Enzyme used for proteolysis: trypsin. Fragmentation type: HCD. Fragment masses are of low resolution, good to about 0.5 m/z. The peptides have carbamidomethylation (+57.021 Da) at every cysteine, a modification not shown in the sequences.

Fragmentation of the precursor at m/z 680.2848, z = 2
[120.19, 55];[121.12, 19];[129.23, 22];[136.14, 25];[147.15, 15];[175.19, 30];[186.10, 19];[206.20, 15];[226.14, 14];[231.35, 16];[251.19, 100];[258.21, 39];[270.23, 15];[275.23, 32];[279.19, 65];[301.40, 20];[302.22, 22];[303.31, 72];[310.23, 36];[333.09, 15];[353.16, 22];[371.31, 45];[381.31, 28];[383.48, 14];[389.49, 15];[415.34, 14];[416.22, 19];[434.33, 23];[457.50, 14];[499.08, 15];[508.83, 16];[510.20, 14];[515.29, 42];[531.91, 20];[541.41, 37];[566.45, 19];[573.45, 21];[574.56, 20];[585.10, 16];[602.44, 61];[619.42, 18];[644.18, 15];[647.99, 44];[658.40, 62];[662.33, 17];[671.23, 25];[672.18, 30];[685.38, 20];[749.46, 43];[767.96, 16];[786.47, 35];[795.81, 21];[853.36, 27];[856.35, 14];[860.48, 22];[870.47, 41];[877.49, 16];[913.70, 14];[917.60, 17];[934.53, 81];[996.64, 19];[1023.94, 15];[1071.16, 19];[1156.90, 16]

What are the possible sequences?
DYFGQM[Oxidation]SPDQR (near certain, 99%)

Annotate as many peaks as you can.
120.19 -> imm F; 136.14 -> imm Y; 175.19 -> y(1); 251.19 -> a(2); 279.19 -> b(2); 303.31 -> y(2); 515.29 -> y(4); 541.41 -> y(9) 2+; 602.44 -> y(5); 749.46 -> y(6); 860.48 -> y(7)-NH3; 877.49 -> y(7); 934.53 -> y(8)

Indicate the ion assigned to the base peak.
m/z 251.19 corresponds to a(2), i.e. the first 2 residues (DY), charge 1+, minus CO.

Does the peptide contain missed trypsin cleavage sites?
Missed sites: 0.

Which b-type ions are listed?
b2.

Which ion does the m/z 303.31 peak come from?
The ion at m/z 303.31 is y(2), corresponding to the last 2 residues (QR), charge 1+.